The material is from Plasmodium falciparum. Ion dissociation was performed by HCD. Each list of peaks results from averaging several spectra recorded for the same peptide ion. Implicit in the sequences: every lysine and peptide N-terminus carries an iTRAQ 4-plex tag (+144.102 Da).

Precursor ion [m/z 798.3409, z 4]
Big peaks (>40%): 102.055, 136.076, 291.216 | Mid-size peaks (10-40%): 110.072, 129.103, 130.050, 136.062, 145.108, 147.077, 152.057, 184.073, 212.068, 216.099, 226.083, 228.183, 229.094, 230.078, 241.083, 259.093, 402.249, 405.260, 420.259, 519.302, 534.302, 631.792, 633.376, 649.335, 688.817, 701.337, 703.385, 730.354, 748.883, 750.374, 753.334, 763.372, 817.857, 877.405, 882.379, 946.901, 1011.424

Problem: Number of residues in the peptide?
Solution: 22 residues.

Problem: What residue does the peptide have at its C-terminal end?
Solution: K, lysine.

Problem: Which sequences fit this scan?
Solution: NEEEKNDDNEEEEEYENNDNEK (very high)

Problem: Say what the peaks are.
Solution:
102.06	immonium E
136.08	immonium Y
145.11	tag ion
229.09	int NN
230.08	int ND
241.08	int EE-H2O
259.09	int EE
291.22	y1
402.25	y2-H2O
420.26	y2
534.30	y3
631.79	b8^2+
649.34	y4
688.82	b9^2+
753.33	b10^2+
763.37	y5
817.86	b11^2+
882.38	b12^2+
946.90	b13^2+
1011.42	b14^2+

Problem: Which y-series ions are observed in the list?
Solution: y1, y2, y3, y4 and y5.

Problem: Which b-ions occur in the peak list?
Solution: b8, b9, b10, b11, b12, b13 and b14.